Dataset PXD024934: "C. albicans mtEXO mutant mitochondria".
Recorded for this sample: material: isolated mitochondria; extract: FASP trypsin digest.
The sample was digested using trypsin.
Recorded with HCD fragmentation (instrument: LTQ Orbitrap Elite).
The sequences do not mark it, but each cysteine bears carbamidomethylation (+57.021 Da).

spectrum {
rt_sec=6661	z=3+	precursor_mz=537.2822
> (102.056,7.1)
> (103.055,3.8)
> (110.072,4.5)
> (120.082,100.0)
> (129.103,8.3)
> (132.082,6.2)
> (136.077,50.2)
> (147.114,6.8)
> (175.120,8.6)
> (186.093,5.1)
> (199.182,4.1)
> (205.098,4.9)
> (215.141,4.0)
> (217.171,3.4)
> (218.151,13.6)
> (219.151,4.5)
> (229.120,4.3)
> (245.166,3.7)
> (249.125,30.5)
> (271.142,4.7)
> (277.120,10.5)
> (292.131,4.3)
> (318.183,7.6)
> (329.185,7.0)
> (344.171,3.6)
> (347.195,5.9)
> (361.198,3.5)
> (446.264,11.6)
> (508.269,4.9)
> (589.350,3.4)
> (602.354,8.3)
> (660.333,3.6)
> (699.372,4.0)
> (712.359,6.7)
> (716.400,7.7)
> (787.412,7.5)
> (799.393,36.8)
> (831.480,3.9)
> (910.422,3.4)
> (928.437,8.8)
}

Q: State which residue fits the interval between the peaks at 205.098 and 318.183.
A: The gap comes to 113.085. The residue that fits is leucine or isoleucine (L/I), residue mass 113.084.

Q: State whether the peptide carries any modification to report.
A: Negative.

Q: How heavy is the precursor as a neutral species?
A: The expression (m/z − 1.00728) × 3 evaluates to 1608.825 Da.

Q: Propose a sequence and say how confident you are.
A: FGLLNDAYNGVVEAK
Est. probability: 0.99

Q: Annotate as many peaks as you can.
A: y1 147.114, y2 218.151, y3 347.195, y4 446.264, y6 602.354, y7 716.400, b2 205.098, b3 318.183, y1-H2O 129.103, y3-H2O 329.185, y7-NH3 699.372, internal-VE 229.120, internal-NGV 271.142, immonium E 102.056, immonium F 120.082, immonium Y 136.077
Likely co-fragmented peptide: FESGFFWR, charge 2, m/z 538.26; its peaks: y1 175.120, b2 277.120, y2 361.198, y3 508.269, y5 712.359, y6 799.393, y7 928.437